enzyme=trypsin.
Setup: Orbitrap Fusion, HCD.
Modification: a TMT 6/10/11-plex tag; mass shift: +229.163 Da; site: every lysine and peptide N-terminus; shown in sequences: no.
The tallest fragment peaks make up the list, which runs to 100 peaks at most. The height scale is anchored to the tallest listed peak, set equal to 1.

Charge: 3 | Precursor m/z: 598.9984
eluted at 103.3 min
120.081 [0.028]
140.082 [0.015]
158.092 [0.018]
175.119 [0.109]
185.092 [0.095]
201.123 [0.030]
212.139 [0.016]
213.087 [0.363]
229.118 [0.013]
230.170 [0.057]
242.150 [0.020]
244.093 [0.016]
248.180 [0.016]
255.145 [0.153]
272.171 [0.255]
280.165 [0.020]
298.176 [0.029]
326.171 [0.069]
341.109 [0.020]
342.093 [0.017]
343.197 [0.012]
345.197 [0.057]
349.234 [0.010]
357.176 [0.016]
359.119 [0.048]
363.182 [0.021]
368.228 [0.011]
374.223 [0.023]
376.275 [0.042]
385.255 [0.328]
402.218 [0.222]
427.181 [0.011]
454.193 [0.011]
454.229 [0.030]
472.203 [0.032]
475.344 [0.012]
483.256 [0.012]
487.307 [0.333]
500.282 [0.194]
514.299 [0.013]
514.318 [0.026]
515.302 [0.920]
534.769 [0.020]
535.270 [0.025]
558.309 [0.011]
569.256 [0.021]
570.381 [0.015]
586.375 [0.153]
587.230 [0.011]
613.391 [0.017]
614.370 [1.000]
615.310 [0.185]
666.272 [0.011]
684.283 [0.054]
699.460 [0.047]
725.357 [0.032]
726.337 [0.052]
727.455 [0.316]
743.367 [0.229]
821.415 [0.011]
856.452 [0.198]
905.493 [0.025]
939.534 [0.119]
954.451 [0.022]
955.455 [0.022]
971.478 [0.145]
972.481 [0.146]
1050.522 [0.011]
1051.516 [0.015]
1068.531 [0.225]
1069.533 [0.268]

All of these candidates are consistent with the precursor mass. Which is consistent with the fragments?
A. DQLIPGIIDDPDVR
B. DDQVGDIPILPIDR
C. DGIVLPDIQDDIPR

Answer C: DGIVLPDIQDDIPR.

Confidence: 0.99
Labelled peaks: y1-NH3 158.09 | y1 175.12 | int. PD-CO 185.09 | int. DI-CO 201.12 | int. PD 213.09 | int. DI 229.12 | cleaved tag 230.17 | int. IQ 242.15 | int. QD 244.09 | y2-NH3 255.15 | y2 272.17 | int. LPD 326.17 | b1 345.20 | int. DIQ 357.18 | int. QDD 359.12 | y6-H2O++ 363.18 | y3-NH3 368.23 | a2 374.22 | y3 385.26 | b2 402.22 | int. PDIQ 454.23 | int. DIQD 472.20 | y4-NH3 483.26 | a3 487.31 | y4 500.28 | b3 515.30 | y9++ 534.77 | y9++ iso1 535.27 | int. PDIQD 569.26 | a4 586.38 | b4 614.37 | y5 615.31 | int. PDIQDD 684.28 | a5 699.46 | y6-H2O 725.36 | y6-NH3 726.34 | b5 727.46 | y6 743.37 | y7 856.45 | b7 939.53 | y8-NH3 954.45 | y8-NH3 iso1 955.46 | y8 971.48 | y8 iso1 972.48 | y9-H2O 1050.52 | y9 1068.53 | y9 iso1 1069.53